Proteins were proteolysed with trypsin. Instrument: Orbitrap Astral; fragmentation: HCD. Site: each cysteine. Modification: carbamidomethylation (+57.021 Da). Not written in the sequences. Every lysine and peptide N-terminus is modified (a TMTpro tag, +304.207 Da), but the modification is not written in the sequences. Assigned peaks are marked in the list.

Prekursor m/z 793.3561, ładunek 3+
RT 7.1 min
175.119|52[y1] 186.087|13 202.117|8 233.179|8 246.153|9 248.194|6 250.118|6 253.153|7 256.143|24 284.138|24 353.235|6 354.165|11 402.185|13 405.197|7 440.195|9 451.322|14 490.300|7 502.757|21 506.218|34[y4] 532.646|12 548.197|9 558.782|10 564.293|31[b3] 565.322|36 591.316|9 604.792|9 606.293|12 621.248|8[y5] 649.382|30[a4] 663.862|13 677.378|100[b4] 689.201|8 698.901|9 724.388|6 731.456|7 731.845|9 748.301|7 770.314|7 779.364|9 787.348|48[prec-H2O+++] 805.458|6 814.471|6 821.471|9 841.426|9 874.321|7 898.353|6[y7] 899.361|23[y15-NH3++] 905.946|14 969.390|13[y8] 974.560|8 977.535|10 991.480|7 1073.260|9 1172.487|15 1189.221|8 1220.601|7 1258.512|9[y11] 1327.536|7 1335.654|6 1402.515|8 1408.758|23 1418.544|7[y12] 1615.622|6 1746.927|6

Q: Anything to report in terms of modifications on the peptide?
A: No, there is none to report.

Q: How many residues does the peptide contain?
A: The peptide is 18 residues long.

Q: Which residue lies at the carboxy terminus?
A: Arginine (R)

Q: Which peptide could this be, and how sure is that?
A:
  SDGLPWCSTTANYDTDDR: 99%

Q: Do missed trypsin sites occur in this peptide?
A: None.

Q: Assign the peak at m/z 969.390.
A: m/z 969.390 is due to y8, that is, the last 8 residues (ANYDTDDR), charge 1+.